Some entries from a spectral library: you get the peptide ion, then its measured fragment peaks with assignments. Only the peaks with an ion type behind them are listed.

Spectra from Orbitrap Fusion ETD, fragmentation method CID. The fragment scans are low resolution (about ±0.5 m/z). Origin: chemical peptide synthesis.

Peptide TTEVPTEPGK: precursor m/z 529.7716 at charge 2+
175.01 3 a_2+
185.00 3 b_2-H2O+
202.98 12 b_2+
301.12 17 y_3+
314.09 13 b_3-H2O+
332.04 15 b_3+
403.14 10 a_4+
413.11 11 b_4-H2O+ or y_4-NH3+
419.72 2 y_8-H2O++
428.83 3 y_8++
431.12 45 b_4+
432.11 5 b_4+ isotope
479.33 2 y_9++
520.81 83 precursor-H2O++
628.26 100 y_6+
727.33 23 y_7+
728.32 5 y_7+ isotope
740.28 3 b_7-H2O+
758.32 12 b_7+
759.24 3 b_7+ isotope
856.38 40 y_8+
857.35 10 y_8+ isotope
Match probability: 99%

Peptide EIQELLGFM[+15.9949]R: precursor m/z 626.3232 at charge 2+
322.06 6 y_2+
353.11 6 b_3-H2O+
371.10 6 b_3+
469.15 14 y_3+
470.15 1 y_3+ isotope
482.17 14 b_4-H2O+
500.15 4 b_4+
505.29 17 y_8++
526.13 100 y_4+
527.12 14 y_4+ isotope
585.32 4 a_5+
595.25 33 b_5-H2O+
613.21 17 b_5+
614.22 3 b_5+ isotope
617.37 17 precursor-H2O++
639.26 39 y_5+
640.26 7 y_5+ isotope
708.33 23 b_6-H2O+
726.34 36 b_6+
727.32 6 b_6+ isotope
752.32 11 y_6+
753.38 3 y_6+ isotope
765.30 6 b_7-H2O+
783.35 8 b_7+
784.46 1 b_7+ isotope
881.36 12 y_7+
882.33 3 y_7+ isotope
912.39 2 b_8-H2O+
930.39 3 b_8+
931.47 1 b_8+ isotope
1009.41 5 y_8+
1010.45 1 y_8+ isotope
1059.46 1 b_9-H2O+
1077.42 3 b_9+
1078.47 1 b_9+ isotope
Match probability: 99%

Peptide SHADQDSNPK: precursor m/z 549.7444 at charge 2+
225.03 36 b_2+
244.10 6 y_2+
296.21 6 b_3+
411.14 10 b_4+
445.19 24 y_4+
446.08 5 y_4+ isotope
506.29 29 y_9++
540.71 93 precursor-H2O++
654.11 23 b_6+
655.29 8 b_6+ isotope
803.27 21 y_7+
804.28 6 y_7+ isotope
855.37 16 b_8+
857.23 5 y_8-NH3+
874.25 100 y_8+
875.32 16 y_8+ isotope
Match probability: 99%

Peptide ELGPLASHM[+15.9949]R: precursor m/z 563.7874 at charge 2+
322.08 2 y_2+
414.25 5 y_7++
442.76 18 y_8++
459.10 2 y_3+
492.24 4 b_5-H2O+
499.20 4 y_9++
546.19 13 y_4+
554.87 100 precursor-H2O++
581.28 2 b_6+
617.23 5 y_5+
827.32 2 y_7+
884.37 3 y_8+
Match probability: 99%

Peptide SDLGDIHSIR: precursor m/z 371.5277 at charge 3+
156.98 11 y_1-H2O+
175.03 11 y_1+
202.96 20 b_2+
313.30 30 y_5++
316.10 6 b_3+
365.43 11 precursor-H2O+++
399.15 42 y_7++
455.64 100 y_8++
488.12 5 b_5+
512.27 2 y_4+
513.36 12 y_9++
Match probability: 99%

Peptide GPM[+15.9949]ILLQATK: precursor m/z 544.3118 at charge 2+
248.09 14 y_2+
302.08 21 b_3+
319.14 31 y_3+
387.17 28 a_4+
415.12 31 b_4+
416.12 5 b_4+ isotope
429.19 7 y_4-H2O+
447.16 55 y_4+
448.17 5 y_4+ isotope
467.21 25 y_8++
515.78 26 y_9++
528.22 57 b_5+
529.21 10 b_5+ isotope
535.06 78 precursor-H2O++
560.27 100 y_5+
561.25 16 y_5+ isotope
613.29 7 a_6+
641.31 46 b_6+
642.27 8 b_6+ isotope
673.34 98 y_6+
674.30 21 y_6+ isotope
752.33 5 b_7-NH3+
769.34 23 b_7+
770.32 6 b_7+ isotope
786.40 76 y_7+
787.41 20 y_7+ isotope
823.31 4 b_8-NH3+
840.38 17 b_8+
841.31 4 b_8+ isotope
923.41 12 b_9-H2O+
933.45 23 y_8+
934.40 6 y_8+ isotope
941.42 15 b_9+
942.34 4 b_9+ isotope
Match probability: 99%